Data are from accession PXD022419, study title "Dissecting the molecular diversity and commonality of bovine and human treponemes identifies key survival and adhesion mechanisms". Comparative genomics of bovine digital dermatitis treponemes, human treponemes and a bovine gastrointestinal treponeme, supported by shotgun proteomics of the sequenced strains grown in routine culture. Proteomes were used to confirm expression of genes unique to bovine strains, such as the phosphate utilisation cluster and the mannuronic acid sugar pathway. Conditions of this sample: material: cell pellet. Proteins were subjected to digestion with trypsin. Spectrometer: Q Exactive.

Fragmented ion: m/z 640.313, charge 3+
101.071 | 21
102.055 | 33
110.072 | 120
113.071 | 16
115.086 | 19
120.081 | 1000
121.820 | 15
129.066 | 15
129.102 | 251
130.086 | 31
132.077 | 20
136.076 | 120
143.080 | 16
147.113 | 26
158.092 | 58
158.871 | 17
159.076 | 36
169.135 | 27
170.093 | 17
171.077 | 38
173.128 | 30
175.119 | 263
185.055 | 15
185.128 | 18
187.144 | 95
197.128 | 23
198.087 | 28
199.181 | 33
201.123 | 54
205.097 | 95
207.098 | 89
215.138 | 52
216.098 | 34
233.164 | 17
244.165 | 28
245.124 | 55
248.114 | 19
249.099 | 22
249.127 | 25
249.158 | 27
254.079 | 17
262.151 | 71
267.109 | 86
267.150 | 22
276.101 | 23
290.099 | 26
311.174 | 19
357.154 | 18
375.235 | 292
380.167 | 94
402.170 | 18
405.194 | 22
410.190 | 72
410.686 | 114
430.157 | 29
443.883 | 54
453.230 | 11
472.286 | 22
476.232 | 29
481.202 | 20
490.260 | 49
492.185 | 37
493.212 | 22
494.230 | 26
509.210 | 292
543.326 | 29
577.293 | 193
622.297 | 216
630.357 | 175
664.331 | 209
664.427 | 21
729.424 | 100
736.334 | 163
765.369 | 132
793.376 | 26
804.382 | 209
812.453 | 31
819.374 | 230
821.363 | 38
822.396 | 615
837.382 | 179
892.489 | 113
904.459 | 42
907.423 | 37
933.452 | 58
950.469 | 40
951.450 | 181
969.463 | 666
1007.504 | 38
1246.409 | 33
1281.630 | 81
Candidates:
#1 NQHEINTLFGTSSDISR (confidence 0.99)
Explained intensity: 76%; Backbone bonds with an ion: 14 of 16; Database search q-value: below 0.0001; From protein: Signal peptidase I (lepB, A0A0B7GS14); Measured neutral mass: 1917.917 Da; Order not shown by the fragments: N1-H3
Fragment ions: y1 at 175.12; y2 at 262.15; y3 at 375.24; y4 at 490.26; y5 at 577.29; y6 at 664.33; y7 at 765.37; y8 at 822.40; y9 at 969.46; b3 at 380.17; b4 at 509.21; b5 at 622.30; b6 at 736.33; b7 at 837.38; b8 at 950.47; y1-NH3 at 158.09; y2-NH3 at 245.12; y8-H2O at 804.38; y9-H2O at 951.45; y9-H2O^2 at 476.23; b4-NH3 at 492.19; b7-H2O at 819.37; b7-H2O^2 at 410.19; b7-NH3^2 at 410.69; b8-NH3 at 933.45; internal GT at 159.08; internal IS-CO at 173.13; internal TL-CO at 187.14; internal TL-H2O at 197.13; internal NT-H2O at 198.09; internal IS at 201.12; internal FG at 205.10; internal TL at 215.14; internal NT at 216.10; internal HE-H2O at 249.10; internal HE at 267.11; internal SSD at 290.10; immonium Q at 101.07; immonium E at 102.06; immonium H at 110.07; immonium F at 120.08